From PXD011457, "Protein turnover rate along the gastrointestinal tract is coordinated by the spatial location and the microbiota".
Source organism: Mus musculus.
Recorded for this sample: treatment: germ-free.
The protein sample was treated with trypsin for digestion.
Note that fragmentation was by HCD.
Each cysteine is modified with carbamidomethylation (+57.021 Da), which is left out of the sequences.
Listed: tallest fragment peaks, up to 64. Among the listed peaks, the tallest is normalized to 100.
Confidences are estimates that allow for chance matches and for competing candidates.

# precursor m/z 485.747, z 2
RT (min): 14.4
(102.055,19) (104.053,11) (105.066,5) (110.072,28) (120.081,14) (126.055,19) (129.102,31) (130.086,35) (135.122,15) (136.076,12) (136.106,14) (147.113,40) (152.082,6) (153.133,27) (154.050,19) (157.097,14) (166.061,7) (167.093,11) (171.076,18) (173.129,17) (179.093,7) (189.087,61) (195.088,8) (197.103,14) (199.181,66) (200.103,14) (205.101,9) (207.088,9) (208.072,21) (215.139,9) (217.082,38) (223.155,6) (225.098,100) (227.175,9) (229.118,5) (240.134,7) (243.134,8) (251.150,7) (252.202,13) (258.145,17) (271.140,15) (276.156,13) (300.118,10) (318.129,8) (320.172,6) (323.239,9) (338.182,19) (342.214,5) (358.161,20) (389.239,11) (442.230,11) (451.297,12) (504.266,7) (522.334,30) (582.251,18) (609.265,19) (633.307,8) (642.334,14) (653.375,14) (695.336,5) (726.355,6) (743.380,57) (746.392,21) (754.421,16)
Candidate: SHIEDLEK
Probability correct: 99%
Modified residues: none | Calculated mass: 969.4767 Da | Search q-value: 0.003 | From protein: Pyridoxal-dependent decarboxylase domain-containing protein 1 (Pdxdc1, Q99K01) | Observed mass: 969.479 Da
Marked peaks:
(102.055,19)(imm. E) (104.053,11)(n/a) (105.066,5)(n/a) (110.072,28)(imm. H) (120.081,14)(n/a) (126.055,19)(n/a) (129.102,31)(y1-H2O) (130.086,35)(y1-NH3) (135.122,15)(n/a) (136.076,12)(n/a) (136.106,14)(n/a) (147.113,40)(y1) (152.082,6)(n/a) (153.133,27)(n/a) (154.050,19)(n/a) (157.097,14)(n/a) (166.061,7)(n/a) (167.093,11)(n/a) (171.076,18)(n/a) (173.129,17)(n/a) (179.093,7)(n/a) (189.087,61)(n/a) (195.088,8)(n/a) (197.103,14)(a2) (199.181,66)(n/a) (200.103,14)(n/a) (205.101,9)(n/a) (207.088,9)(b2-H2O) (208.072,21)(n/a) (215.139,9)(n/a) (217.082,38)(n/a) (223.155,6)(n/a) (225.098,100)(b2) (227.175,9)(n/a) (229.118,5)(n/a) (240.134,7)(n/a) (243.134,8)(n/a) (251.150,7)(n/a) (252.202,13)(n/a) (258.145,17)(y2-H2O) (271.140,15)(n/a) (276.156,13)(y2) (300.118,10)(n/a) (318.129,8)(n/a) (320.172,6)(b3-H2O) (323.239,9)(n/a) (338.182,19)(b3) (342.214,5)(n/a) (358.161,20)(IED internal) (389.239,11)(y3) (442.230,11)(y7^2) (451.297,12)(n/a) (504.266,7)(y4) (522.334,30)(n/a) (582.251,18)(b5) (609.265,19)(n/a) (633.307,8)(y5) (642.334,14)(n/a) (653.375,14)(n/a) (695.336,5)(b6) (726.355,6)(n/a) (743.380,57)(n/a) (746.392,21)(y6) (754.421,16)(n/a)